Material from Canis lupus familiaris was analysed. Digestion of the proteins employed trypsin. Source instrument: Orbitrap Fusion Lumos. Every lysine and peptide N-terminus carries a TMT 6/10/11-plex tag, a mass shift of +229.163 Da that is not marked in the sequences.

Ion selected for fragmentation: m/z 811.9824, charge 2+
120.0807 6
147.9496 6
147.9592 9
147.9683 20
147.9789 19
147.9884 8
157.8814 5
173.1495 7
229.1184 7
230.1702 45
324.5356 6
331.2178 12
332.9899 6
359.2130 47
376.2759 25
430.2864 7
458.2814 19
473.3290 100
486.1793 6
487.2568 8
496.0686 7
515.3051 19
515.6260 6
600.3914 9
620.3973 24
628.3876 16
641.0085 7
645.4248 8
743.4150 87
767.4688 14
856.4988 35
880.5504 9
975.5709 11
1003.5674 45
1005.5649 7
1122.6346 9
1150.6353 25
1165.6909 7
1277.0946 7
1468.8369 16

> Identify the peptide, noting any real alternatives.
{"EVGLDLFFPK": "confident, 99%"}

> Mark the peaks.
m/z 376.28: y1 +K
m/z 473.33: y2 +P
m/z 620.40: y3 +F
m/z 767.47: y4 +F
m/z 880.55: y5 +L
m/z 1165.69: y8 +GLD
m/z 359.21: b1 +E
m/z 458.28: b2 +V
m/z 515.31: b3 +G
m/z 628.39: b4 +L
m/z 743.42: b5 +D
m/z 856.50: b6 +L
m/z 1003.57: b7 +F
m/z 1150.64: b8 +F
m/z 331.22: a1
m/z 430.29: a2
m/z 600.39: a4
m/z 975.57: a7
m/z 1122.63: a8
m/z 229.12: internal LD
m/z 120.08: imm(F)
m/z 230.17: tag ion